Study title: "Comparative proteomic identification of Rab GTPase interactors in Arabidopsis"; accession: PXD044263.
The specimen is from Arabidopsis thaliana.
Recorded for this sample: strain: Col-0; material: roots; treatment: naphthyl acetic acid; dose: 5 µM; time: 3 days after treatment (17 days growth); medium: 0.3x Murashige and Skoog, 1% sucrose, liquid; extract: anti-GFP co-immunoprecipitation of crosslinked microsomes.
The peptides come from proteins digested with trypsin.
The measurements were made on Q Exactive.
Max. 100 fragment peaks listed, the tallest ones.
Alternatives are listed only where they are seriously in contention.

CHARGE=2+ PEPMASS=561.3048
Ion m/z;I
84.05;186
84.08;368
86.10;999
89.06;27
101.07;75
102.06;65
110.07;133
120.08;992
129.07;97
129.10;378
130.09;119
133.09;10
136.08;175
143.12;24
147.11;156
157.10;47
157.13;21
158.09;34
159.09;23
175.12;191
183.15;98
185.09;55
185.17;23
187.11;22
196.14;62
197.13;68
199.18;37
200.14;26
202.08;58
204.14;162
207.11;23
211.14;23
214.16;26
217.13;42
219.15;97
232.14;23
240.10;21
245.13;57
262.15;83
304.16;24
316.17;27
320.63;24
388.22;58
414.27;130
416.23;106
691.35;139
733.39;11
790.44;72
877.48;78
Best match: FPSYVNPIGK (prob. 95%)
Mods: none
Calculated mass: 1120.5917 Da
Mass error: +3.0 ppm
Share of listed intensity explained: 69%
Cleavages seen: 5 of 9
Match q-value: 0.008
Observed mass: 1120.595 Da
Residues whose order the peaks leave open: F1-P2, Y4-N6, P7-I8
Peak identities:
imm. K-NH3 84.08
imm. L/I 86.10
imm. F 120.08
y1-H2O 129.10
y1-NH3 130.09
imm. Y 136.08
y1 147.11
internal PS-CO 157.10
internal PI-CO 183.15
internal PS 185.09
y2-NH3 187.11
y2 204.14
internal PI 211.14
a2 217.13
b2 245.13
y4 414.27
y7 790.44
y8 877.48